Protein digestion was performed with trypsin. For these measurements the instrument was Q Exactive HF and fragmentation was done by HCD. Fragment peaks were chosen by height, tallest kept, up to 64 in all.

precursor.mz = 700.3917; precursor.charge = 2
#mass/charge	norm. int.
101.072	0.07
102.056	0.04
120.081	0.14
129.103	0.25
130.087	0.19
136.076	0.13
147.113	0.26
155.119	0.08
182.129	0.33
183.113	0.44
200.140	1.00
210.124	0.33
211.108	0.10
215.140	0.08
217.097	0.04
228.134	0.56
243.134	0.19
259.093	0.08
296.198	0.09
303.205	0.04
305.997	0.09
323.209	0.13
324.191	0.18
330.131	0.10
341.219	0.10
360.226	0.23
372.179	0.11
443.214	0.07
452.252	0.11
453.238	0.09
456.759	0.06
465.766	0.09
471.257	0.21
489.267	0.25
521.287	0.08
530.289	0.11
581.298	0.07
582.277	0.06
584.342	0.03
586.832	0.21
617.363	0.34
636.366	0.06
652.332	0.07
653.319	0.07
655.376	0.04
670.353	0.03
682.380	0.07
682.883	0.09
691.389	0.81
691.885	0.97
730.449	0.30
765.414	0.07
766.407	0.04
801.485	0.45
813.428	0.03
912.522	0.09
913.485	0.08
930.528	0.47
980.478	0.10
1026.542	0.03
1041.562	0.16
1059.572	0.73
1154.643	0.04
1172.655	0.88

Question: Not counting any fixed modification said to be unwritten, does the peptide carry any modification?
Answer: No, there is none to report.

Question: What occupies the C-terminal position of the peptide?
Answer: K (lysine).

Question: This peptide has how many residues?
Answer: It contains 13 residues.

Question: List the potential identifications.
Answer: QVIEEALKEGGVK
Assignment confidence: 99%

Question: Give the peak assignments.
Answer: 101.072 [a1] | 102.056 [E immonium] | 129.103 [y1-H2O] | 130.087 [y1-NH3] | 147.113 [y1] | 200.140 [a2] | 210.124 [b2-H2O] | 211.108 [b2-NH3] | 215.140 [int. IE-CO] | 228.134 [b2] | 243.134 [int. IE] | 259.093 [int. EE] | 303.205 [y3] | 323.209 [b3-H2O] | 324.191 [b3-NH3] | 330.131 [int. EEA] | 341.219 [b3] | 360.226 [y4] | 372.179 [int. IEE] | 443.214 [int. IEEA] | 452.252 [b4-H2O] | 453.238 [b4-NH3] | 456.759 [y9-H2O++] | 465.766 [y9++] | 471.257 [y5-H2O] | 489.267 [y5] | 521.287 [y10-H2O++] | 530.289 [y10++] | 581.298 [b5-H2O] | 582.277 [b5-NH3] | 586.832 [y11++] | 617.363 [y6] | 636.366 [y12++] | 652.332 [b6-H2O] | 653.319 [b6-NH3] | 691.389 [p-H2O++] | 691.885 [p-NH3++] | 730.449 [y7] | 765.414 [b7-H2O] | 766.407 [b7-NH3] | 801.485 [y8] | 912.522 [y9-H2O] | 930.528 [y9] | 1041.562 [y10-H2O] | 1059.572 [y10] | 1154.643 [y11-H2O] | 1172.655 [y11]